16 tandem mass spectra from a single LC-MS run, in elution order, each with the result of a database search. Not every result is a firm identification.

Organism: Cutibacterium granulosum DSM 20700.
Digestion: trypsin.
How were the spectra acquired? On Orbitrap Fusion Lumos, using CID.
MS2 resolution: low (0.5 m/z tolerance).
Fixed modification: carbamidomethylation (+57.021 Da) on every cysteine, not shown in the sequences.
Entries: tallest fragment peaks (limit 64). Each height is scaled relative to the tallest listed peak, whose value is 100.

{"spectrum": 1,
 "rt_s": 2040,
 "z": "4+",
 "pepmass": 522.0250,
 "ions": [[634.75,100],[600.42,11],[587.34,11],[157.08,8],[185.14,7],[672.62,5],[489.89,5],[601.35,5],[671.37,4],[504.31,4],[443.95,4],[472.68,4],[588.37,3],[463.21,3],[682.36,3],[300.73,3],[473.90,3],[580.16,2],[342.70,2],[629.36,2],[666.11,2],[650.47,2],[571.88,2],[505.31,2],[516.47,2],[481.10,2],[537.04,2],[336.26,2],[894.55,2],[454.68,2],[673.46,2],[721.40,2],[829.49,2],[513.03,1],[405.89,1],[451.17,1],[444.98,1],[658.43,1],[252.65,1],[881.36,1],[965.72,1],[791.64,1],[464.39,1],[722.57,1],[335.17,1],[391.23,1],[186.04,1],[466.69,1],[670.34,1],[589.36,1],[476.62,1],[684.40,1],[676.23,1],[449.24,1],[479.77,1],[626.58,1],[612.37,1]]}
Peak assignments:
ion	m/z
b2	185.14
b9-H2O²⁺	463.21
b4	504.31
y16³⁺	580.16
b12²⁺ or y11²⁺	600.42
y17³⁺	634.75
Proposed peptides:
  ALYRPGPMGANAHVLYAQR: 0.99

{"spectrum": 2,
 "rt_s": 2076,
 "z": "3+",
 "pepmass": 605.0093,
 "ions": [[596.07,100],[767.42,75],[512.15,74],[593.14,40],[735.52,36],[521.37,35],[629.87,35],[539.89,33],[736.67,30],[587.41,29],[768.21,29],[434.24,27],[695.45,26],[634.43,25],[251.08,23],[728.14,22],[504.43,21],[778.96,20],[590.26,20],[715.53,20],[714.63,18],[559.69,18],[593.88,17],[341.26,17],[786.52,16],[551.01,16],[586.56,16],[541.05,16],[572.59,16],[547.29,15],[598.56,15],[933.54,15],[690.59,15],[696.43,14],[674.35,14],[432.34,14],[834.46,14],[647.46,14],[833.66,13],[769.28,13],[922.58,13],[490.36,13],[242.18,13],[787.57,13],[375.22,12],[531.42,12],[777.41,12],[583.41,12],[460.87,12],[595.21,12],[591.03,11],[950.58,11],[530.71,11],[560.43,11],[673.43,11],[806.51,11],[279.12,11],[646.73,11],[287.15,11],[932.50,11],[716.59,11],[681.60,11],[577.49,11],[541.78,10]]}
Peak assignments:
ion	m/z
b2	242.18
b3	341.26
b9²⁺	432.34
y4	434.24
b10²⁺	460.87
b11²⁺	504.43
y5	521.37
b12²⁺	539.89
y6	634.43
b15²⁺	690.59
b7	695.45
b7 iso1	696.43
y7	735.52
y17²⁺	786.52
y8	806.51
y10	950.58
Proposed peptides:
  LKVPADAPAGSATISTSVK: 0.99

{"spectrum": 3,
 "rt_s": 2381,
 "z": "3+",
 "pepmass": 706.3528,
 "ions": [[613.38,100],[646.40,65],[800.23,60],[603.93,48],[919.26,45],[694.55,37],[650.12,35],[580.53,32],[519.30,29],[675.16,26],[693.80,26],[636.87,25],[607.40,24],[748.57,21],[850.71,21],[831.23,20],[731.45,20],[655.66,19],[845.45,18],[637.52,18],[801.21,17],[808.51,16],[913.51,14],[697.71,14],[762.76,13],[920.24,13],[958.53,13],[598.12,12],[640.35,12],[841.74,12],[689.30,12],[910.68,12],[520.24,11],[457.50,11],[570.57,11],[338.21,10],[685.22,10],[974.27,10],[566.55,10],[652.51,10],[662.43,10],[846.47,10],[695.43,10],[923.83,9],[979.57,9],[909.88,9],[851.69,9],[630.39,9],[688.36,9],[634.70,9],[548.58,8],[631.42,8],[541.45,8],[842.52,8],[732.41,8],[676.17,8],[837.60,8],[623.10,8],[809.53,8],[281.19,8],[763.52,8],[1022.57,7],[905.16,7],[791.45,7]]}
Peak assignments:
ion	m/z
y2	281.19
y4	519.30
y4 iso1	520.24
y9²⁺	548.58
b11²⁺	580.53
b17³⁺	613.38
b12²⁺	636.87
b18³⁺ or y11-H2O²⁺	646.40
y17³⁺	650.12
y11²⁺	655.66
y6	731.45
y6 iso1	732.41
y13²⁺	762.76
b15²⁺	800.23
b8	808.51
b8 iso1	809.53
y14²⁺	831.23
y7	845.45
y7 iso1	846.47
b16²⁺	850.71
b17²⁺	919.26
y16²⁺	923.83
y8	958.53
y17²⁺	974.27
b10	1022.57
Proposed peptides:
  GLTGQHVDTLHLNPDTHVY: 0.99
From protein: 1,4-alpha-glucan branching enzyme (L860_03690, A0A9X5R455)
Species: Cutibacterium granulosum

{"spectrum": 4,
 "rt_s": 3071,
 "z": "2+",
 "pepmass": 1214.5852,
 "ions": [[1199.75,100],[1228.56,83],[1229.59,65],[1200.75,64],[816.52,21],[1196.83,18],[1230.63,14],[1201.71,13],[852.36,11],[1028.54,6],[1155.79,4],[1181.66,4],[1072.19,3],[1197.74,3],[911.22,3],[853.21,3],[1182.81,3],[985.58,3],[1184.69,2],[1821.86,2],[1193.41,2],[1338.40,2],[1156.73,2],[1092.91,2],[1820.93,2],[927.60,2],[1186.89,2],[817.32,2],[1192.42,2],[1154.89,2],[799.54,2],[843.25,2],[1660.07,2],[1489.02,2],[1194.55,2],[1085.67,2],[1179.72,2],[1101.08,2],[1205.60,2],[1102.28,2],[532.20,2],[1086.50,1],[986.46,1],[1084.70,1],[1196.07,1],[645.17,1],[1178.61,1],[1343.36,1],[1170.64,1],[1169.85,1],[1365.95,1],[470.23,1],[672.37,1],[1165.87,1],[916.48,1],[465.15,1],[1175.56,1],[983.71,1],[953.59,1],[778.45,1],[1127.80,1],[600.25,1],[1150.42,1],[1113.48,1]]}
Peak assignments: no assignments
Proposed peptides: unknown

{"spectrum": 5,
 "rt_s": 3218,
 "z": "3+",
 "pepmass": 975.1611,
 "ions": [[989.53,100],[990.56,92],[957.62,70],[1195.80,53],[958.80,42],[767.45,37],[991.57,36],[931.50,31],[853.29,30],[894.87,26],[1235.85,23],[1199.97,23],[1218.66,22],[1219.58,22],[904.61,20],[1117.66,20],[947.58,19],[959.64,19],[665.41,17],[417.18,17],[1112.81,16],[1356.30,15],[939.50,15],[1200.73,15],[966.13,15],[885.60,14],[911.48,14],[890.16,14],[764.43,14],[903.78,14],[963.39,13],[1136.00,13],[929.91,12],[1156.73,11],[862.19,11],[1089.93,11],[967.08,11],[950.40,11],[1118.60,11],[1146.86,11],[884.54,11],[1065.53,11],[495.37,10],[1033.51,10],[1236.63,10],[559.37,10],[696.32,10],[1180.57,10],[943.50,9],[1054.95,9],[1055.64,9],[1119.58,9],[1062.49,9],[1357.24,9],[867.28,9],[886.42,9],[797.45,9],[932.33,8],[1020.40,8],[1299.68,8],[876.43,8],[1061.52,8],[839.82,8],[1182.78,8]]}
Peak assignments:
ion	m/z
y8²⁺	495.37
y5	665.41
y6	764.43
b9	885.60
b9 iso1	886.42
y8	989.53
y18²⁺	1020.40
y19²⁺	1055.64
y9	1117.66
y9 iso1	1118.60
y21²⁺	1156.73
y10	1218.66
y10 iso1	1219.58
y23²⁺	1235.85
y24²⁺	1299.68
y25²⁺	1356.30
Proposed peptides:
  IVLQASSN[Deamidated]AHLGPSSQ[Deamidated]LTQPQVEEMTR: 0.70
  IVLQASSN[Deamidated]AHLGPSSQLTQ[Deamidated]PQVEEMTR: 0.05

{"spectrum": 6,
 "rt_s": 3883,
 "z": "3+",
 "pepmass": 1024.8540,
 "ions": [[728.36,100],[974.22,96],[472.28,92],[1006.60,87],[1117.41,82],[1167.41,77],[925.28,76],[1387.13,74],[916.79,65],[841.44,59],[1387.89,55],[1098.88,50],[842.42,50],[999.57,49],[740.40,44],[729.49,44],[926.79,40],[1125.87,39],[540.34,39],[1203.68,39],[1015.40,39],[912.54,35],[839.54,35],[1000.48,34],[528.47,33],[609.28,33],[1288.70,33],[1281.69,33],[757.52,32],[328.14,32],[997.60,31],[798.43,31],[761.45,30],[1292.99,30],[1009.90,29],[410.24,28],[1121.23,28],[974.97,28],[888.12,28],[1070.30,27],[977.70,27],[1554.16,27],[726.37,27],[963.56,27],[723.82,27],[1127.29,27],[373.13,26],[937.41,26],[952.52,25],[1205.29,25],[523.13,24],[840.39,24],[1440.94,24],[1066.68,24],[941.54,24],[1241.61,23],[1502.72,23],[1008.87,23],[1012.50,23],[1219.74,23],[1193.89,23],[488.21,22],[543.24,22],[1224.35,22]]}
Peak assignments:
ion	m/z
y4	472.28
y5	543.24
b6-H2O	609.28
y7	728.36
y7 iso1	729.49
b7	740.40
b16²⁺	798.43
b8	839.54
b8 iso1	840.39
y8	841.44
y18²⁺	888.12
y9	912.54
y19²⁺	916.79
y20²⁺	974.22
y10	999.57
y10 iso1	1000.48
y21²⁺	1009.90
y22²⁺	1066.68
y23²⁺	1117.41
y28²⁺	1387.13
Proposed peptides:
  GIEPDDIVTNADGANLHAGIVSALGQAPEAR as its M+1 isotope: 0.45
  GIEPDDIVTN[Deamidated]ADGANLHAGIVSALGQAPEAR: 0.25
  GIEPDDIVTNADGAN[Deamidated]LHAGIVSALGQAPEAR: 0.10

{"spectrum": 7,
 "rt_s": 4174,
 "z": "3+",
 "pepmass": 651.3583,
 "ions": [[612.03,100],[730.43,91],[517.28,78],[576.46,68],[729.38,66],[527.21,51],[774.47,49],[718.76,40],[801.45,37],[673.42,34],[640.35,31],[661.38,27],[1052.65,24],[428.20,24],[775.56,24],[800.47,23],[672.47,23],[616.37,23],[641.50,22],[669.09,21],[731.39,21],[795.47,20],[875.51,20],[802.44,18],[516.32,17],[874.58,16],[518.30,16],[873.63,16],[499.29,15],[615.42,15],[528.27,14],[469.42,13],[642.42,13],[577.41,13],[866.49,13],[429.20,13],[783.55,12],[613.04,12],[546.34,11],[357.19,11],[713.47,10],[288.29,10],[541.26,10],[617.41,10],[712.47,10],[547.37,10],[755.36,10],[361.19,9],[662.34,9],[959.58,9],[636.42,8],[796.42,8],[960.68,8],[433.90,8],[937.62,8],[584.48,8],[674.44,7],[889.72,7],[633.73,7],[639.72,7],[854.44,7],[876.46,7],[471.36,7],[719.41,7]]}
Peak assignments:
ion	m/z
y2	288.29
b10²⁺	433.90
b11²⁺ or b5	469.42
y4-H2O or y10-H2O²⁺	499.29
y4	517.28
y4 iso1	518.30
b12²⁺	527.21
b13²⁺	576.46
b14²⁺	612.03
y5	616.37
y5 iso1	617.41
b7-NH3	636.42
b15²⁺	640.35
b16²⁺	669.09
y6	673.42
y6 iso1	674.44
b17²⁺	718.76
y7	730.43
y7 iso1	731.39
b9	795.47
b9 iso1	796.42
y8	801.45
y8 iso1	802.44
b10	866.49
b20²⁺	889.72
b11	937.62
b12	1052.65
Proposed peptides:
  VAALNALAAAADVAGGVNN[Deamidated]IR: 0.55
  VAALNALAAAADVAGGVN[Deamidated]NIR: 0.40
From protein: Endoribonuclease L-PSP (H641_04986, U1FCN7)
Species: Cutibacterium granulosum

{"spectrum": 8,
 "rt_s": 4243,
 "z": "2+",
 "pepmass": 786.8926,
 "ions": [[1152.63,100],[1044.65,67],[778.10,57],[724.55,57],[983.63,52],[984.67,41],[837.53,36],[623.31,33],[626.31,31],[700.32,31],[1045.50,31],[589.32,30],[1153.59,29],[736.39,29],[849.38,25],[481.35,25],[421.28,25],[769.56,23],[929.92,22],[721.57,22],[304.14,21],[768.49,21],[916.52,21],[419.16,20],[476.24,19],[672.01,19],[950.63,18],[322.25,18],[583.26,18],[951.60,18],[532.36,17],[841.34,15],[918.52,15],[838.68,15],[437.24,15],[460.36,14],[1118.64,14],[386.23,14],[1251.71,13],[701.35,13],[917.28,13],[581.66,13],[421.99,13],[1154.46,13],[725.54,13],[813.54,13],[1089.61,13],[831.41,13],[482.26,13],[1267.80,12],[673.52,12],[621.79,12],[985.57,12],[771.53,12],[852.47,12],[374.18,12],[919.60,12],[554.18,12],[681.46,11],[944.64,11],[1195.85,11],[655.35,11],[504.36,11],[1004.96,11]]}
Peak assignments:
ion	m/z
b3-H2O	304.14
b3	322.25
y3-H2O or y7²⁺	419.16
b4	421.28
y3	437.24
y5 or b6	623.31
y11²⁺	626.31
y12²⁺	700.32
y6	724.55
y6 iso1	725.54
b7	736.39
p-H2O²⁺	778.10
b8-H2O	831.41
y7	837.53
y7 iso1	838.68
b8	849.38
y8 or b9	950.63
b11-H2O	1118.64
y10	1152.63
y10 iso1	1153.59
y11	1251.71
b12	1267.80
Proposed peptides:
  SSFVN[Deamidated]SLITSVMMR: 0.95

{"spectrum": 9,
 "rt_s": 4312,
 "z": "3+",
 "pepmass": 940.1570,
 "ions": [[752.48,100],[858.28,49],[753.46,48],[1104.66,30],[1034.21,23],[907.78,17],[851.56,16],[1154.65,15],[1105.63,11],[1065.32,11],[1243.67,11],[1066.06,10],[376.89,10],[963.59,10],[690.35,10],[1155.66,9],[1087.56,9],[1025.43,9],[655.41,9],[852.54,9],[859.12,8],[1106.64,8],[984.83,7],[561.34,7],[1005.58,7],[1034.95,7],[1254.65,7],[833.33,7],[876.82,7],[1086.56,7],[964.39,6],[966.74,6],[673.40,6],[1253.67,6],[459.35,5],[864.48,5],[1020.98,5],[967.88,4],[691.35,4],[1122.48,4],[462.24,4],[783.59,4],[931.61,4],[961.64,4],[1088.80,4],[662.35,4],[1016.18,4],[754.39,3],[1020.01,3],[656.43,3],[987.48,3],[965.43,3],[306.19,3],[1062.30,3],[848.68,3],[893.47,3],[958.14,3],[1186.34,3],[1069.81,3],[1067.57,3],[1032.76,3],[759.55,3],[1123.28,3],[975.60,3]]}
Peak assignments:
ion	m/z
a2	306.19
y7²⁺	376.89
y4	459.35
y6	655.41
y6 iso1	656.43
a5	662.35
b5-NH3	673.40
b5	690.35
b5 iso1	691.35
y7	752.48
y7 iso1	753.46
b13²⁺	783.59
y8	851.56
y8 iso1	852.54
y16²⁺	858.28
y17²⁺	907.78
b8-H2O	987.48
b8	1005.58
b18²⁺	1034.21
y20²⁺	1065.32
y10	1067.57
b9-H2O	1086.56
b9-NH3	1087.56
b9	1104.66
b9 iso1	1105.63
y11	1154.65
y11 iso1	1155.66
y12	1253.67
Proposed peptides:
  WFDQLSDIVPNHLVSTDVPPVVQGR: 0.99

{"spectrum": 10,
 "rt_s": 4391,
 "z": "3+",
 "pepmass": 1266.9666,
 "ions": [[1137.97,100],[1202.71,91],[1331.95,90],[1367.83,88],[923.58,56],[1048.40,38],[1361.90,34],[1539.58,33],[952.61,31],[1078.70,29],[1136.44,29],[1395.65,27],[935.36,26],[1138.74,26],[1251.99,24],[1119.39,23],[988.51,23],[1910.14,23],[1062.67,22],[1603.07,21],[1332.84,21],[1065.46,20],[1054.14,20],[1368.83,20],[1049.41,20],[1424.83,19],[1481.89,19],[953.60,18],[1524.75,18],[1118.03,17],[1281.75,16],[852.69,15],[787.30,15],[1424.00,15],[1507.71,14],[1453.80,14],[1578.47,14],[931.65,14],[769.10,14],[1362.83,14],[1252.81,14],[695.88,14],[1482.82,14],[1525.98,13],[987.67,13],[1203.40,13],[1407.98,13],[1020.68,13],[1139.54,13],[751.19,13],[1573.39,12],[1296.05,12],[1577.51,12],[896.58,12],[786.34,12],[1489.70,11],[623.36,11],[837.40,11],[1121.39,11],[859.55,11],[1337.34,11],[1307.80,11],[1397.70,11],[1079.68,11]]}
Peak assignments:
ion	m/z
b6	837.40
y8	852.69
y16²⁺	859.55
y17²⁺	923.58
b7-NH3	935.36
b7	952.61
b7 iso1	953.60
y27³⁺	988.51
b8-NH3	1048.40
b8-NH3 iso1	1049.41
y19²⁺	1054.14
b8	1065.46
y10	1078.70
y10 iso1	1079.68
b9	1136.44
y21²⁺	1137.97
y22²⁺	1202.71
y24²⁺	1331.95
y13	1361.90
y13 iso1	1362.83
y25²⁺	1367.83
b11	1395.65
y27²⁺	1481.89
b12-NH3	1507.71
b12	1524.75
Proposed peptides:
  MFWEENDLACVEPAFIQ[Deamidated]VTRPSVPEALTALHAR: 0.70

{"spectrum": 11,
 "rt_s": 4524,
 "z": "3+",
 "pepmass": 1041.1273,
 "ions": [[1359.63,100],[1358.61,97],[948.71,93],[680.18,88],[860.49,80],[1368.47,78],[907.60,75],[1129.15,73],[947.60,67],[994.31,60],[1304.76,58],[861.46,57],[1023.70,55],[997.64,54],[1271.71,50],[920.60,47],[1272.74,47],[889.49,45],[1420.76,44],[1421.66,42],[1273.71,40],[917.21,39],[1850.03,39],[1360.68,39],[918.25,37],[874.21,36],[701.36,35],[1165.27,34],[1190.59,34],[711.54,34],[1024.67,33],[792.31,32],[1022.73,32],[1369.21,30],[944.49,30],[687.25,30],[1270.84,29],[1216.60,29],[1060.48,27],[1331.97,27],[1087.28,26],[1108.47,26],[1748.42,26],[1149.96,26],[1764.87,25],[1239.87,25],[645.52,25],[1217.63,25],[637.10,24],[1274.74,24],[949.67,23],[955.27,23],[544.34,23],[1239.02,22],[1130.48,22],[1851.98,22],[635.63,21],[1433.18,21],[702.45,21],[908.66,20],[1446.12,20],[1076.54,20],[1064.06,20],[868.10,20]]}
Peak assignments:
ion	m/z
b5	645.52
y5	687.25
b6	792.31
y15-H2O²⁺	868.10
y7	889.49
b7	907.60
b7 iso1	908.66
y16²⁺	920.60
y17²⁺	994.31
y19²⁺ or b19-H2O²⁺	1108.47
y9	1190.59
y21²⁺	1239.02
y22²⁺	1304.76
y11	1358.61
y23²⁺	1368.47
Proposed peptides:
  AWQQMFN[Deamidated]EVFSSHGLPADWSDADYYR: 0.55
  AWQQMFNEVFSSHGLPADWSDADYYR as its M+1 isotope: 0.20

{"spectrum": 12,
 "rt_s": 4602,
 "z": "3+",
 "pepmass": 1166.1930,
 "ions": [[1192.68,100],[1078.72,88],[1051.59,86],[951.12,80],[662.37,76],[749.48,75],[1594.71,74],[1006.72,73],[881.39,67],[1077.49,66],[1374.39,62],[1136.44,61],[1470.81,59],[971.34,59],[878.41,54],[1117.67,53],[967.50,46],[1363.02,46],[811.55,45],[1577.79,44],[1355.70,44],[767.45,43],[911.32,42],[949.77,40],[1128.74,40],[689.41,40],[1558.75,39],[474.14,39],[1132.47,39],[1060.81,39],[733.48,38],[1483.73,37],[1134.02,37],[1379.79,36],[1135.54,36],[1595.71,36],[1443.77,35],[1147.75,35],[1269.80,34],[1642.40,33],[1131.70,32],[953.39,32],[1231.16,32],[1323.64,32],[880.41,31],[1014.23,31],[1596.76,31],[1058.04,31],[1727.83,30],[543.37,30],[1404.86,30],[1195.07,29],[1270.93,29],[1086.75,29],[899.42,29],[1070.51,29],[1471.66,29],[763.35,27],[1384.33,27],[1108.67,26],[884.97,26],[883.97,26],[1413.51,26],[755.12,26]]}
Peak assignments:
ion	m/z
y3	474.14
y5	662.37
y6	749.48
y7	878.41
y15²⁺	951.12
y8	1006.72
b19²⁺	1070.51
y9	1077.49
b11	1135.54
y10 or b12	1192.68
y11	1355.70
y12	1470.81
y12 iso1	1471.66
b15	1594.71
b15 iso1	1595.71
Proposed peptides:
  EGMVLHGPAGWGEWSPFWDYDAQESSTWLR as its M+2 isotope: 0.90
From protein: o-succinylbenzoate synthase (menC, U1GCF5)
Species: Cutibacterium granulosum

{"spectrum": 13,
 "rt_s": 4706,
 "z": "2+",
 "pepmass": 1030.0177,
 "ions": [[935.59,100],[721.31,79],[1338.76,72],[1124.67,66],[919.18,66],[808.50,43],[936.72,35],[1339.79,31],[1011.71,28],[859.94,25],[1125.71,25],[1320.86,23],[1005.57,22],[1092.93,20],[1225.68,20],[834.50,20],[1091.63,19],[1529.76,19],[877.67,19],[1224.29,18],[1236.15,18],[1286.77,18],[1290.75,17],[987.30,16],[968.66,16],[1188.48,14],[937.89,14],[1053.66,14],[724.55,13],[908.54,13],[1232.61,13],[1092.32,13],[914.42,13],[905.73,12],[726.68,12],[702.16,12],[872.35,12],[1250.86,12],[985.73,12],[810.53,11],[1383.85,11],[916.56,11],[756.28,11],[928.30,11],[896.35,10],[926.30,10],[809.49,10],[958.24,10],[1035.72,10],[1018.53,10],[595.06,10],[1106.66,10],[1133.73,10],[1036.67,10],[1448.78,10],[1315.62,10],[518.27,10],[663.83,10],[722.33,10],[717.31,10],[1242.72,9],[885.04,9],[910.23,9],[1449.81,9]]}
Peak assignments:
ion	m/z
y7	721.31
y7 iso1	722.33
b7	724.55
y8	834.50
y9	935.59
y9 iso1	936.72
b9	968.66
y11	1091.63
b11-H2O	1106.66
b11	1124.67
b11 iso1	1125.71
b12	1225.68
b13-H2O	1320.86
b13	1338.76
b13 iso1	1339.79
y14	1448.78
y14 iso1	1449.81
Proposed peptides:
  IIPTADLDEGVTIGDGSSIW: 0.90
From protein: Acetylglucosamine-1-phosphate uridylyltransferase (H641_03647, U1FDF3)
Species: Cutibacterium granulosum

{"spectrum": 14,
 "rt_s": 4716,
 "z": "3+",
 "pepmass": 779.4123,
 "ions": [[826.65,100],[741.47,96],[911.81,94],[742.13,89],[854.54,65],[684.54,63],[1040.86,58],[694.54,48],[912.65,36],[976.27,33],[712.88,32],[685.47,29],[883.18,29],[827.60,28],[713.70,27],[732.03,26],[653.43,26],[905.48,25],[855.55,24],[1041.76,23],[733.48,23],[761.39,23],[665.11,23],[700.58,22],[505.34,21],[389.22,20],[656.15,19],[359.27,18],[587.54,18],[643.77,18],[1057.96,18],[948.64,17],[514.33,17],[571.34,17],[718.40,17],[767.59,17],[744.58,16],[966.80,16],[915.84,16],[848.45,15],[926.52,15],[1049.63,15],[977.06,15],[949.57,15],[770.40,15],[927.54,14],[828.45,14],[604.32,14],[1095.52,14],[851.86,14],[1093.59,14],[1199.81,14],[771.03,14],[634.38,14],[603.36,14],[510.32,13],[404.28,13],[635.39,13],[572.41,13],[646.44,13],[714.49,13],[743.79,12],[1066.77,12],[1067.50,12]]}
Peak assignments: no assignments
Proposed peptides: no confident match

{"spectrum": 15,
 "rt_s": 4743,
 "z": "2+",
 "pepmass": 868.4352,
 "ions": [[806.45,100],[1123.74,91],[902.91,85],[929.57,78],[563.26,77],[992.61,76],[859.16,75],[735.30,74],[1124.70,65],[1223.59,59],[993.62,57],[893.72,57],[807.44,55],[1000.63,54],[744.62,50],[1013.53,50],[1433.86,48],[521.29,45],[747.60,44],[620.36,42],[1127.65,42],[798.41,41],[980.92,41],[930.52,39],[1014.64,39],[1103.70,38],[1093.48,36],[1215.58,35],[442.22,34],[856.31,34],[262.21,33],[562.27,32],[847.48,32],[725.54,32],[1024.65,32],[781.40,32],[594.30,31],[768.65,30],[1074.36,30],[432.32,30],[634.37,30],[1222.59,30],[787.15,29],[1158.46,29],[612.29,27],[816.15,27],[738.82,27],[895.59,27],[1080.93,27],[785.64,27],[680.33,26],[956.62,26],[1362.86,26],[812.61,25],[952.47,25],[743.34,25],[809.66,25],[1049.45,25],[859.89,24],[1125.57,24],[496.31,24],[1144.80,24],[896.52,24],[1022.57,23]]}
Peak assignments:
ion	m/z
b5-NH3	496.31
y5	521.29
y10²⁺	562.27
b6-H2O	594.30
b6	612.29
y6	620.36
y7	735.30
b7	743.34
y8	806.45
y8 iso1	807.44
p-H2O²⁺	859.16
p-NH3²⁺	859.89
b8	929.57
b8 iso1	930.52
y9	992.61
y9 iso1	993.62
b9	1000.63
y10	1123.74
y10 iso1	1124.70
y11	1222.59
Proposed peptides:
  EAAQIVMWADVFAGAR as its M+1 isotope: 0.90
From protein: Putative methyltransferase (H641_01483, U1F2M3)
Species: Cutibacterium granulosum

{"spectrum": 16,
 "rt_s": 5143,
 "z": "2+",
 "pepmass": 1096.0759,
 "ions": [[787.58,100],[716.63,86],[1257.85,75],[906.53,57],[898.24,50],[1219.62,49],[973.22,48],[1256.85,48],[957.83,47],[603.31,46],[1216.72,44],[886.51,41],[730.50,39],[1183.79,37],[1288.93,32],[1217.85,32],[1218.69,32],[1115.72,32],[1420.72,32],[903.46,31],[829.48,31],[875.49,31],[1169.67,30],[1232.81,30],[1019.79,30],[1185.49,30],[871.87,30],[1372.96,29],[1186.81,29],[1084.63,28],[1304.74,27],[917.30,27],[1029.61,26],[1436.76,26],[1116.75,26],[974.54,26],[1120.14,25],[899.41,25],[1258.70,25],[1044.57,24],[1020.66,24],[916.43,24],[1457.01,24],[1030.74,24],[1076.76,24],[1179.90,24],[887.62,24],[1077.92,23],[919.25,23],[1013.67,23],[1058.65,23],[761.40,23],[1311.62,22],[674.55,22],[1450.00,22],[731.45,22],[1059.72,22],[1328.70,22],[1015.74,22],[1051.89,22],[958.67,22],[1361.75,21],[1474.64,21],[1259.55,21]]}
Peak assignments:
ion	m/z
y7	730.50
y7 iso1	731.45
y8	829.48
a8	875.49
b8	903.46
b9	974.54
y11	1058.65
y12	1115.72
y12 iso1	1116.75
y13	1216.72
y13 iso1	1217.85
b14	1361.75
Proposed peptides:
  VMIVDDVMATGGTAVATANLLK as its M+1 isotope: 0.25
  VMIVDDVMATGGTAVATAN[Deamidated]LLK: 0.10